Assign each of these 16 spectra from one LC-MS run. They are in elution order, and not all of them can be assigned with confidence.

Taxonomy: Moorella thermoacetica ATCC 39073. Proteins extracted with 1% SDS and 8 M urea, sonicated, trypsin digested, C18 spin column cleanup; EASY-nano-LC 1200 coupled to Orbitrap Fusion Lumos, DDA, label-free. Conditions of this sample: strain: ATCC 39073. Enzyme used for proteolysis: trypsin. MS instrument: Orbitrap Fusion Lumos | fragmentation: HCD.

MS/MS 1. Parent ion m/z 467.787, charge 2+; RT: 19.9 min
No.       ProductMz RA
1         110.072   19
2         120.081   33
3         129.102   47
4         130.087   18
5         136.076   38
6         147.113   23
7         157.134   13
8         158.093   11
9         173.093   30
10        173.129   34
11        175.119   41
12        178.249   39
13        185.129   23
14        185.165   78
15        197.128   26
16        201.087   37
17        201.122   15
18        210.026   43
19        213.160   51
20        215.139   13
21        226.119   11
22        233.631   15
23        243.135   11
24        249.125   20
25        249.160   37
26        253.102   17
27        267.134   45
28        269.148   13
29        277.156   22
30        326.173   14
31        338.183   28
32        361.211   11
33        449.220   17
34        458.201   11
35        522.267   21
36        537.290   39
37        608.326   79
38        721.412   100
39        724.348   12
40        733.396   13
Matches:
1. LVIAAPHGR at M+1 - 0.99
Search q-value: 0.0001; Stretches of unproven order: L1-V2, P6-G8
Annotated peaks:
- 175.119: y1
- 233.631: y4^2
- 537.290: y5
- 269.148: y5^2
- 608.326: y6
- 721.412: y7
- 361.211: y7^2
- 213.160: b2
- 158.093: y1-NH3
- 185.165: a2
- 157.134: int(IA-CO)
- 185.129: int(IA)
- 110.072: immonium H

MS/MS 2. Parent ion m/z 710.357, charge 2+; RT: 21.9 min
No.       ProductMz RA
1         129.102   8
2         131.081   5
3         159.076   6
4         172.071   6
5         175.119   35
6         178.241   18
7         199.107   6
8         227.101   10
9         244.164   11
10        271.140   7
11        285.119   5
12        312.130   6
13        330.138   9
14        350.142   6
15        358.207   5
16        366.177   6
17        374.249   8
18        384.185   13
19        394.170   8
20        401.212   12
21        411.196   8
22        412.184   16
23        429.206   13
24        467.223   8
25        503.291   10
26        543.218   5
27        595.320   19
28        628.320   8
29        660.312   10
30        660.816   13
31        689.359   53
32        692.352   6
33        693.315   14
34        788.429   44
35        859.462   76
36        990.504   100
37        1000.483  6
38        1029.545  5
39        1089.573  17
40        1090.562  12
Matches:
1. GTGNVMAVGEEAKR at M+1 - 0.99
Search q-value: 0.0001; Stretches of unproven order: G1-T2, G3-N4, G9-E10, A12-K13
Annotated peaks:
- 175.119: y1
- 374.249: y3
- 503.291: y4
- 689.359: y6
- 788.429: y7
- 859.462: y8
- 990.504: y9
- 1089.573: y10
- 159.076: b2
- 330.138: b4
- 429.206: b5
- 312.130: b4-H2O
- 411.196: b5-H2O
- 412.184: b5-NH3
- 543.218: b6-NH3
- 131.081: a2
- 401.212: a5
- 172.071: int(GN)
- 271.140: int(GNV)

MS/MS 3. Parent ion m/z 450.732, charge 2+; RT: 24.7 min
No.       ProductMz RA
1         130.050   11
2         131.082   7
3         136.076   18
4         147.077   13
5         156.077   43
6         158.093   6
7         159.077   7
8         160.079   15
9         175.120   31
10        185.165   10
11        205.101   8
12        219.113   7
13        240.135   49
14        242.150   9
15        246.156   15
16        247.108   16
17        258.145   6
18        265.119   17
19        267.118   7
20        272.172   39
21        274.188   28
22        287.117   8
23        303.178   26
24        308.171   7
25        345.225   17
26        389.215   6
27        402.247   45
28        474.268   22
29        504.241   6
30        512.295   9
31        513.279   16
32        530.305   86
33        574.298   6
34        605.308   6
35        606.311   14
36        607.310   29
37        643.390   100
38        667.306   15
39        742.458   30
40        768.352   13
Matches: no confident match

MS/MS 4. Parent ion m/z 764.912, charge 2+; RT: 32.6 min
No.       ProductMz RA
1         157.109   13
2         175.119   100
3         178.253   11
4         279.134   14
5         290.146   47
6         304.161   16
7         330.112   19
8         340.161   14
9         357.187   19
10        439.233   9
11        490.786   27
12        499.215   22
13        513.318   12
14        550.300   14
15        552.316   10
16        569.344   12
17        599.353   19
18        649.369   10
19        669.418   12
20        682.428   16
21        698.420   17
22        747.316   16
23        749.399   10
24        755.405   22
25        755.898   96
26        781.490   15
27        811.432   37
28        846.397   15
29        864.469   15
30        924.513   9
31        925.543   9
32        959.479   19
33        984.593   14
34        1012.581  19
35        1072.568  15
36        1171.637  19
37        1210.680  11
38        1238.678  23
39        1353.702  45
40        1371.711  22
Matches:
1. RAEVILVSGSPEDR at M+1 - 0.99
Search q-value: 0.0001; Stretches of unproven order: A2-E3, S8-G9, P11-E12
Annotated peaks:
- 175.119: y1
- 290.146: y2
- 747.316: y7
- 846.397: y8
- 959.479: y9
- 1072.568: y10
- 1171.637: y11
- 1371.711: y13
- 357.187: b3
- 569.344: b5
- 682.428: b6
- 781.490: b7
- 925.543: b9
- 1012.581: b10
- 1238.678: b12
- 1353.702: b13
- 157.109: y1-H2O
- 499.215: y4-NH3
- 340.161: b3-NH3
- 439.233: b4-NH3
- 552.316: b5-NH3
- 1210.680: a12
- 755.405: p-H2O^2
- 755.898: p-NH3^2

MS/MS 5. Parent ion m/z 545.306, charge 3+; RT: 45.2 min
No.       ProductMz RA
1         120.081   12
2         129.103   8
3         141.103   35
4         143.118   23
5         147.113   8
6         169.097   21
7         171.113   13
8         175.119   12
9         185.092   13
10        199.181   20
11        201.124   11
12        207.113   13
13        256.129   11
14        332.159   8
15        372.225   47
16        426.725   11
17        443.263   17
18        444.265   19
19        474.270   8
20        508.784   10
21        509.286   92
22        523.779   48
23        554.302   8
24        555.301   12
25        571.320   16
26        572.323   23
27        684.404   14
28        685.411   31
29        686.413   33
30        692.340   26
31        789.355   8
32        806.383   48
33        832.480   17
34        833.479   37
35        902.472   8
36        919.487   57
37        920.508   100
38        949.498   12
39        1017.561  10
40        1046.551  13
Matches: unknown

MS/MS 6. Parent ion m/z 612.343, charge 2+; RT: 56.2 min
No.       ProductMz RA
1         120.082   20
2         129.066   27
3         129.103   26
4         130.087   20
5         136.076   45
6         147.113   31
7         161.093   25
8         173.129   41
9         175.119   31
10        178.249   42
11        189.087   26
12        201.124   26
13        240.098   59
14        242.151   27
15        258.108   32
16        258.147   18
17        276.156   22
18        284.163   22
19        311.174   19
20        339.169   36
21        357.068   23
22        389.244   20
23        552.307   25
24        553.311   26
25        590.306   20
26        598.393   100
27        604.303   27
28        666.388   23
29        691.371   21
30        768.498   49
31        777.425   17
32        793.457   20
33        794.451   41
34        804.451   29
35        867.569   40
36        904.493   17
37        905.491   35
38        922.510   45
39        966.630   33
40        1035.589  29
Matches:
1. TSLQQIYLEK at M+1 - 0.98
Stretches of unproven order: T1-S2, L3-Q4, Q5-I6
Annotated peaks:
- 147.113: y1
- 276.156: y2
- 389.244: y3
- 552.307: y4
- 793.457: y6
- 189.087: b2
- 129.103: y1-H2O
- 130.087: y1-NH3
- 258.147: y2-H2O
- 904.493: y7-NH3
- 284.163: b3-H2O
- 161.093: a2
- 136.076: immonium Y
- 553.311: y4 iso1
- 905.491: y7-NH3 iso1

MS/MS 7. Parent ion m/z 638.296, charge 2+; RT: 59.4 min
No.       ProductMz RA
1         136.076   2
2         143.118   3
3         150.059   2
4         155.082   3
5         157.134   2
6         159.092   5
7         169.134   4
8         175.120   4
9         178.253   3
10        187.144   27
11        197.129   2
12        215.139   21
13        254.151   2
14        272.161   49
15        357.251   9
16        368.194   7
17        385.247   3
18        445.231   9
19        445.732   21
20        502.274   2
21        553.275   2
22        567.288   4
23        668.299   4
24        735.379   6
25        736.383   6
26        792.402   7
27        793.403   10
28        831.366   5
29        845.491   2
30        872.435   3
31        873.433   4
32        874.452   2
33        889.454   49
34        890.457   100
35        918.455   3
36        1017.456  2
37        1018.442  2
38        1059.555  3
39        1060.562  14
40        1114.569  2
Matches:
1. GSIWYDGYGTR at M+1 - 0.85
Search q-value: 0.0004; Stretches of unproven order: G1-W4, G7-T10
Annotated peaks:
- 175.120: y1
- 553.275: y5
- 668.299: y6
- 831.366: y7
- 136.076: immonium Y
- 159.092: immonium W

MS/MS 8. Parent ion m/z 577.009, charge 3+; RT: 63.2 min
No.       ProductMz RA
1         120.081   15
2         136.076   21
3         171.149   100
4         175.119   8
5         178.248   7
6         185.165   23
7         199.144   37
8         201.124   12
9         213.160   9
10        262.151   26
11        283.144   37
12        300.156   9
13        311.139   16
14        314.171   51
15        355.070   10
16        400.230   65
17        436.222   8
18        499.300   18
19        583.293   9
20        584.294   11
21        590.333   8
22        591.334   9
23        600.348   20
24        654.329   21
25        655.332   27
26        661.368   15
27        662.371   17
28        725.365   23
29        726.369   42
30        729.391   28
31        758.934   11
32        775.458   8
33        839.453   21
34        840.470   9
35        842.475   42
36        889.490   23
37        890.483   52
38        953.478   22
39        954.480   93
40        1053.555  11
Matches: unknown

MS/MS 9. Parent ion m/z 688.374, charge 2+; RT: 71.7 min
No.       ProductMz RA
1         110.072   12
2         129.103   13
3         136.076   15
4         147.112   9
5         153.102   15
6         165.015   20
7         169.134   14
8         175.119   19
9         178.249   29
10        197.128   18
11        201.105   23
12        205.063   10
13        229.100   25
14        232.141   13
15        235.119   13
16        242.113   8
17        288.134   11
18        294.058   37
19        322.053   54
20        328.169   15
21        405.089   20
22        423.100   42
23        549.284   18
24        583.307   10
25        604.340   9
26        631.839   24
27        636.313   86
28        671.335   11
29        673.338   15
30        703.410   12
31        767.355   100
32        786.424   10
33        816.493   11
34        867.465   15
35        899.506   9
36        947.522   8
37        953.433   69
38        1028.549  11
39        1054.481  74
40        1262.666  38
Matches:
1. IPHEIIGHFGAGK - 0.99
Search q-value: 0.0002; Peptide ends: one end was not made by the enzyme; Stretches of unproven order: G7-G12
Annotated peaks:
- 147.112: y1
- 673.338: y7
- 786.424: y8
- 899.506: y9
- 1028.549: y10
- 583.307: y11^2
- 1262.666: y12
- 631.839: y12^2
- 703.410: b6
- 129.103: y1-H2O
- 110.072: immonium H

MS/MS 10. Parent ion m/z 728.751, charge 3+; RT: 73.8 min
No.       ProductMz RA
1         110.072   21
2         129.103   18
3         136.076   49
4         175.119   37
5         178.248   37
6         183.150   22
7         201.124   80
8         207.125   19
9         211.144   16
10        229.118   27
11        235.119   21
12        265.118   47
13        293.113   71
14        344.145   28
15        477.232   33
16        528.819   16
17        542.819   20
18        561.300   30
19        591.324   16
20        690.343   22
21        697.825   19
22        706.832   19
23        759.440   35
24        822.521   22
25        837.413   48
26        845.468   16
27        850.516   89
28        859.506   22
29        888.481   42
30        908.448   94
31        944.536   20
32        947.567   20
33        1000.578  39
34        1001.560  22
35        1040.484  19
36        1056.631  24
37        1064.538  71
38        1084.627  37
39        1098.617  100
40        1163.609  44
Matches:
1. ALLRPLGEPHPLEGIATLER at M+2 - 0.90
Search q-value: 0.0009; Stretches of unproven order: A1-E8, G14-E19
Annotated peaks:
- 175.119: y1
- 759.440: y7
- 888.481: y8
- 1001.560: y9
- 1098.617: y10
- 850.516: b8
- 947.567: b9
- 1084.627: b10
- 542.819: b10^2
- 822.521: a8
- 1056.631: a10
- 110.072: immonium H

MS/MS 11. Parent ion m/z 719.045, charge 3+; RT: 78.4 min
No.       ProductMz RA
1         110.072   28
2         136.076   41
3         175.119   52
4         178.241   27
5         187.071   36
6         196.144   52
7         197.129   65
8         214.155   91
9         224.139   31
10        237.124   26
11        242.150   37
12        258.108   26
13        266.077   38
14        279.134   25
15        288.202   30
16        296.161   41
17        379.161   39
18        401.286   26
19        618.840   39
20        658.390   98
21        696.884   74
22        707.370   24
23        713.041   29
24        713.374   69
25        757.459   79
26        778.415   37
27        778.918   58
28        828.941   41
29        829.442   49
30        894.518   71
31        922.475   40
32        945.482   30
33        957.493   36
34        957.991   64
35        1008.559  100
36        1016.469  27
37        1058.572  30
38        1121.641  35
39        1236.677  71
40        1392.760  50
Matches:
1. QLAGETYGVDINHVQEIIR - 0.99
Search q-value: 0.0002; Peptide ends: one end was not made by the enzyme; Stretches of unproven order: Q1-L2, A3-E5, G8-V9, Q15-E16
Annotated peaks:
- 175.119: y1
- 288.202: y2
- 401.286: y3
- 658.390: y5
- 757.459: y6
- 894.518: y7
- 1008.559: y8
- 1121.641: y9
- 1236.677: y10
- 618.840: y10^2
- 1392.760: y12
- 696.884: y12^2
- 778.415: y13^2
- 828.941: y14^2
- 957.493: y17^2
- 242.150: b2
- 224.139: b2-H2O
- 296.161: b3-NH3
- 1016.469: b10-H2O
- 214.155: a2
- 713.041: p-H2O^3
- 713.374: p-NH3^3
- 187.071: int(GE)
- 258.108: int(QE)
- 110.072: immonium H
- 136.076: immonium Y
- 778.918: y13^2 iso1
- 829.442: y14^2 iso1
- 957.991: y17^2 iso1

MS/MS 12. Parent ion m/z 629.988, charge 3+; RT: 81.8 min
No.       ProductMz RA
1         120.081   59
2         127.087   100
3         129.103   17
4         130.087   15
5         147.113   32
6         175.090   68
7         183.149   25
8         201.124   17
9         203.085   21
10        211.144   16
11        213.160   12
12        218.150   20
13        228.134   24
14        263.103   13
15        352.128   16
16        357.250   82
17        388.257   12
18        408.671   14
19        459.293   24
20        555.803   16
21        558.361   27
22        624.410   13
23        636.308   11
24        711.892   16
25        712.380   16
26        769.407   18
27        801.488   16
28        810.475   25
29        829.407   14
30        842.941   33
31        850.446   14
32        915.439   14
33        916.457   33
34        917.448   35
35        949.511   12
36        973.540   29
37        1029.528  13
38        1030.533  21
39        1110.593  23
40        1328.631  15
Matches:
1. AMFDLAQHYGEGPIPIK at M+1 - 0.99
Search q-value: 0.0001; Stretches of unproven order: A1-M2, L5-Q7, G10-E11, G12-I14, P15-I16
Annotated peaks:
- 147.113: y1
- 357.250: y3
- 624.410: y6
- 810.475: y8
- 973.540: y9
- 1110.593: y10
- 555.803: y10^2
- 711.892: y13^2
- 769.407: y14^2
- 842.941: y15^2
- 203.085: b2
- 129.103: y1-H2O
- 130.087: y1-NH3
- 175.090: a2
- 183.149: int(PI-CO)
- 211.144: int(PI)
- 263.103: int(FD)
- 120.081: immonium F

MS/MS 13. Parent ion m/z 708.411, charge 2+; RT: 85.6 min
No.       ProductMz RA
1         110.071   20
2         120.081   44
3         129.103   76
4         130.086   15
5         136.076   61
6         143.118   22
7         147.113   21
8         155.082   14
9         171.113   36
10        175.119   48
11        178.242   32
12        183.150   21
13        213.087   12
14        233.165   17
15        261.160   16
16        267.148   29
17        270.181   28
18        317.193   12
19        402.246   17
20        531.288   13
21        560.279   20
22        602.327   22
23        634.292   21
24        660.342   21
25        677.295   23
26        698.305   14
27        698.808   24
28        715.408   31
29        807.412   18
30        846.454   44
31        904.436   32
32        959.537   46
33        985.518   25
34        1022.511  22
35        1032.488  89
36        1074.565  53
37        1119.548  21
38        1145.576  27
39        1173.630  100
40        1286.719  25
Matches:
1. KIVDLMLAELNR at M+1 - 0.99
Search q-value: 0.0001; Stretches of unproven order: L10-N11
Annotated peaks:
- 175.119: y1
- 402.246: y3
- 531.288: y4
- 602.327: y5
- 715.408: y6
- 846.454: y7
- 959.537: y8
- 1074.565: y9
- 1173.630: y10
- 1286.719: y11

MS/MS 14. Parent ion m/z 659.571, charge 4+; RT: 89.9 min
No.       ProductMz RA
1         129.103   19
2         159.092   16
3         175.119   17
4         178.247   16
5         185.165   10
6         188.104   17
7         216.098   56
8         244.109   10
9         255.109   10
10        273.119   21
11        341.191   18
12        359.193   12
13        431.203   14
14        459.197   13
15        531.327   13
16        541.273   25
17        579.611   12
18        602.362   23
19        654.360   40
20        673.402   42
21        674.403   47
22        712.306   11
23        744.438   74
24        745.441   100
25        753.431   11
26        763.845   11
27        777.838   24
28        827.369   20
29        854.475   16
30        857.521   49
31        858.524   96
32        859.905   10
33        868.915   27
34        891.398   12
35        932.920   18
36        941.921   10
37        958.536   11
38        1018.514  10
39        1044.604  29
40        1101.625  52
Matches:
1. TKEPGSLGEPLYEDVQTVLAEHGK and a calcium ion in place of two protons (+37.947 Da), position not fixed by the fragments - 0.40
Annotated peaks:
- 341.191: y3
- 541.273: y5
- 654.360: y6
- 753.431: y7
- 854.475: y8
- 763.845: y13^2
- 868.915: y15^2
- 579.611: y15^3
- 359.193: b3
- 777.838: b14^2
- 827.369: b15^2
- 891.398: b16^2
- 941.921: b17^2
- 129.103: y1-H2O
- 859.905: y15-H2O^2
- 932.920: b17-H2O^2

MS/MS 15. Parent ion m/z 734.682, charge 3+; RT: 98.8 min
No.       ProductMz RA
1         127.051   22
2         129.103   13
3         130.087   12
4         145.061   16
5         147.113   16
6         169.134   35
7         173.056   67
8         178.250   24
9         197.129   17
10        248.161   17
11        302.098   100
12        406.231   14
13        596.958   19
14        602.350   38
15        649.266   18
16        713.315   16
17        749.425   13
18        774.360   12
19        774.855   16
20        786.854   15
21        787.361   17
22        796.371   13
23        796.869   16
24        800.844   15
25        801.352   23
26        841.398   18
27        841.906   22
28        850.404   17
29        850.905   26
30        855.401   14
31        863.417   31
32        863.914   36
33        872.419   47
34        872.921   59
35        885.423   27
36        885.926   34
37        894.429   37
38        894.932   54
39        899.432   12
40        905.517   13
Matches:
1. GDELPVSTFTPDGVFPVGTTK + a calcium ion in place of two protons (+37.947 Da) (site open) - 0.90
Annotated peaks:
- 147.113: y1
- 248.161: y2
- 406.231: y4
- 602.350: y6
- 749.425: y7
- 905.517: y9
- 796.371: y15^2
- 894.429: y17^2
- 173.056: b2
- 302.098: b3
- 129.103: y1-H2O
- 130.087: y1-NH3
- 787.361: y15-H2O^2
- 885.423: y17-H2O^2
- 885.926: y17-NH3^2
- 145.061: a2
- 169.134: int(PV-CO)
- 197.129: int(PV)
- 796.869: y15^2 iso1
- 894.932: y17^2 iso1

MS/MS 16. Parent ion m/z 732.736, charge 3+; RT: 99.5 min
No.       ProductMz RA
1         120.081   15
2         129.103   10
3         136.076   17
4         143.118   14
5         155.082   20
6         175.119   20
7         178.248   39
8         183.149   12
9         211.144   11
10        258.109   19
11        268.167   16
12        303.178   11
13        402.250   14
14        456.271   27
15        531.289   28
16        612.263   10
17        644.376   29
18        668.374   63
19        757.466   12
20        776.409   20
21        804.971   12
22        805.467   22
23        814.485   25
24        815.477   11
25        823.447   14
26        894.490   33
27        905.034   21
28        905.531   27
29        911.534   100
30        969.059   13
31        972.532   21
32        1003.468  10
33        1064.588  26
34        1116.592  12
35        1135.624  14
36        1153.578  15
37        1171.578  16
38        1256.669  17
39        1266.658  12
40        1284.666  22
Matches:
1. EEQSIMRPSLLPGLLEVAGR at M+1 - 0.99
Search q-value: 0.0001; Stretches of unproven order: S4-I5, M6-L10, A18-G19
Annotated peaks:
- 175.119: y1
- 303.178: y3
- 402.250: y4
- 531.289: y5
- 644.376: y6
- 757.466: y7
- 814.485: y8
- 911.534: y9
- 456.271: y9^2
- 804.971: y15^2
- 905.034: y17^2
- 969.059: y18^2
- 1171.578: b10
- 1284.666: b11
- 776.409: b14^2
- 894.490: y9-NH3
- 1153.578: b10-H2O
- 1266.658: b11-H2O
- 1256.669: a11
- 155.082: int(PG)
- 183.149: int(LP-CO)
- 211.144: int(LP)
- 258.109: int(EQ)
- 268.167: int(LPG)
- 805.467: y15^2 iso1
- 905.531: y17^2 iso1